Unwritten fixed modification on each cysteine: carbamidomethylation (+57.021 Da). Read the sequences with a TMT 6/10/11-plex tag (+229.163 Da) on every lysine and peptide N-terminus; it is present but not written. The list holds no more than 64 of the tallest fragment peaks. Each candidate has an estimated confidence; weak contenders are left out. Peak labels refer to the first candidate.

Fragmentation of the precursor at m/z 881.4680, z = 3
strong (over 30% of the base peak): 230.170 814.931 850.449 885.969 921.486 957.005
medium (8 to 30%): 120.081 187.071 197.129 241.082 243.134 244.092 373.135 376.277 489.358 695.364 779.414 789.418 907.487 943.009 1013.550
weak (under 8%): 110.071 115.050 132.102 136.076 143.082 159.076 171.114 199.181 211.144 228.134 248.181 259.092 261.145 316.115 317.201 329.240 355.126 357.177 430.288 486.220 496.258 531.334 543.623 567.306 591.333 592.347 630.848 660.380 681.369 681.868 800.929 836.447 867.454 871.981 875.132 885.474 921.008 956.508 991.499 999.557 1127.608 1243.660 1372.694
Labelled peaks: {"115.050": "int. GG", "132.102": "y1+", "143.082": "int. AA", "159.076": "int. GE-CO", "171.114": "int. LG", "187.071": "int. GE", "228.134": "int. LGG", "230.170": "cleaved tag", "241.082": "int. EE-H2O", "243.134": "y2-H2O+", "244.092": "int. GGE", "259.092": "int. EE", "261.145": "y2+", "316.115": "int. GEE", "317.201": "b1+", "357.177": "int. LGGE", "373.135": "int. GGEE", "430.288": "b2+", "486.220": "y5-H2O+", "531.334": "b3+", "630.848": "b9++", "660.380": "b4+", "695.364": "b10++", "779.414": "b12++", "789.418": "b5+", "814.931": "b13++", "850.449": "b14++", "885.969": "b15++", "921.486": "b16++", "957.005": "b17++", "991.499": "b7+", "1013.550": "b18++", "1243.660": "b9-NH3+", "1372.694": "b10-NH3+"}
Shortlist:
1) SLTEEMALREPAAAAAALLGGEEI (confidence 99%)
Mods: only the fixed ones | Molecular formula: C111[13C]4H193N28[15N]O39S | Theoretical neutral mass: 2641.3836 Da | Error: -0.5 ppm | Intensity explained: 78% | Bonds covered: 17 of 23 | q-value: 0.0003 | Protein match: Dickkopf-related protein 3 (DKK3, Q9UBP4) | Protein positions: 327-350 | Taxon: Homo sapiens | Order not shown by the fragments: M6-A7, L8-R9, P11-A12, L19-E22

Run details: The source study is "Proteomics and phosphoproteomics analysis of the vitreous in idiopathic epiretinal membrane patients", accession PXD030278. Sample origin: Homo sapiens. Experimental condition: material: vitreous humor. Protein digestion was performed with trypsin. MS2 spectra: HCD, acquired on Orbitrap Exploris 480.